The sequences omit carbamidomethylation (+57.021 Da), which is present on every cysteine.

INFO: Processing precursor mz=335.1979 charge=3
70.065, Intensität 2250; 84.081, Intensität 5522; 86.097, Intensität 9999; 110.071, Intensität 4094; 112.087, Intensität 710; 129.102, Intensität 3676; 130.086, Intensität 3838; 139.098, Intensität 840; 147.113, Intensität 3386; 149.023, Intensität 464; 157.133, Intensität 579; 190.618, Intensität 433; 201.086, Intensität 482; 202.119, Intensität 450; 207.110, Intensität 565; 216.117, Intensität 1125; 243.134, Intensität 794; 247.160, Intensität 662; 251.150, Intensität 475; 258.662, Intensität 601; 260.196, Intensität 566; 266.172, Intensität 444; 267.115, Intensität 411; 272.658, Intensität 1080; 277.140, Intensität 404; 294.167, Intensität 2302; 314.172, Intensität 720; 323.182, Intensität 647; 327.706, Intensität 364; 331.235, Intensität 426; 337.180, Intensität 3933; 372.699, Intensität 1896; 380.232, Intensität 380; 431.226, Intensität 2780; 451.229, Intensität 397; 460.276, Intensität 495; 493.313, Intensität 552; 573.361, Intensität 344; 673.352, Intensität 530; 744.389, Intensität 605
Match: RHHLEAIK (99%)
Modifications: none | Formula: C44H74N16O11 | Precursor error: -0.4 ppm | Share of listed intensity explained: 86% | Backbone bonds with an ion: 6 of 7 | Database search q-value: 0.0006
Fragment annotation:
70.065, Intensität 2250 [?]; 84.081, Intensität 5522 [immonium K-NH3]; 86.097, Intensität 9999 [immonium L/I]; 110.071, Intensität 4094 [immonium H]; 112.087, Intensität 710 [immonium R-NH3]; 129.102, Intensität 3676 [y1-H2O]; 130.086, Intensität 3838 [y1-NH3]; 139.098, Intensität 840 [?]; 147.113, Intensität 3386 [y1]; 149.023, Intensität 464 [?]; 157.133, Intensität 579 [?]; 190.618, Intensität 433 [?]; 201.086, Intensität 482 [int EA]; 202.119, Intensität 450 [?]; 207.110, Intensität 565 [b3-H2O++]; 216.117, Intensität 1125 [b3++]; 243.134, Intensität 794 [int LE]; 247.160, Intensität 662 [?]; 251.150, Intensität 475 [int HL]; 258.662, Intensität 601 [?]; 260.196, Intensität 566 [y2]; 266.172, Intensität 444 [a2]; 267.115, Intensität 411 [?]; 272.658, Intensität 1080 [b4++]; 277.140, Intensität 404 [b2-NH3]; 294.167, Intensität 2302 [b2]; 314.172, Intensität 720 [int LEA]; 323.182, Intensität 647 [?]; 327.706, Intensität 364 [?]; 331.235, Intensität 426 [y3]; 337.180, Intensität 3933 [b5++]; 372.699, Intensität 1896 [b6++]; 380.232, Intensität 380 [?]; 431.226, Intensität 2780 [b3]; 451.229, Intensität 397 [int HLEA]; 460.276, Intensität 495 [y4]; 493.313, Intensität 552 [?]; 573.361, Intensität 344 [y5]; 673.352, Intensität 530 [b5]; 744.389, Intensität 605 [b6]

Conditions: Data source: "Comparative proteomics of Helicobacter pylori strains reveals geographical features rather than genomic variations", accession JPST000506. Experimental condition: organism: Helicobacter pylori. Enzymatic digestion was performed using trypsin.